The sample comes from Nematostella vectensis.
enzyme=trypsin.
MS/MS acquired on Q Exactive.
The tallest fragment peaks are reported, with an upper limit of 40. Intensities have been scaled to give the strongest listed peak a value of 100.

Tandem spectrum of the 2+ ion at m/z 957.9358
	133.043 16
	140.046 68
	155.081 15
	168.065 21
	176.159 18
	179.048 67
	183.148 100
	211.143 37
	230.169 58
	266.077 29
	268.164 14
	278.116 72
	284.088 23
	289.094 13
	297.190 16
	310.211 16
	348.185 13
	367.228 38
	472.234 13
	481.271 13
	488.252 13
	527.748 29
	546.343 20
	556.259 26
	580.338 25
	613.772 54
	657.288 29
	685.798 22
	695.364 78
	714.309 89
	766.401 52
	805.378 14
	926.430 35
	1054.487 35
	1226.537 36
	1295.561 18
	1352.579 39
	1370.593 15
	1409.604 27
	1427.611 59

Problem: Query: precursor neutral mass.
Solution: Evaluating 2 × (m/z − 1.00728) gives 1913.857 Da.

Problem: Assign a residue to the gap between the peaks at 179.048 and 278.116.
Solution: The observed gap, 99.068, agrees with the residue mass of valine (V), 99.068.

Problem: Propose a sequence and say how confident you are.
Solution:
  [TMT6plex]-HGGVDAC[Carbamidomethyl]QGDSGGPIVC[Carbamidomethyl] (99%)

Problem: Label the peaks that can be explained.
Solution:
imm(C(cam))	133.043
GP internal	155.081
y1	179.048
PI-CO internal	183.148
PI internal	211.143
intact tag	230.169
GPI internal	268.164
y2	278.116
C[Carbamidomethyl]Q internal	289.094
PIV internal	310.211
b1	367.228
b3	481.271
y4	488.252
b8++	527.748
b9++	556.259
b4	580.338
b10++	613.772
b11++	657.288
b12++	685.798
b5	695.364
b13++	714.309
b6	766.401
b7	926.430
b8	1054.487
b10	1226.537
b11-H2O	1295.561
b12-H2O	1352.579
b12	1370.593
b13-H2O	1409.604
b13	1427.611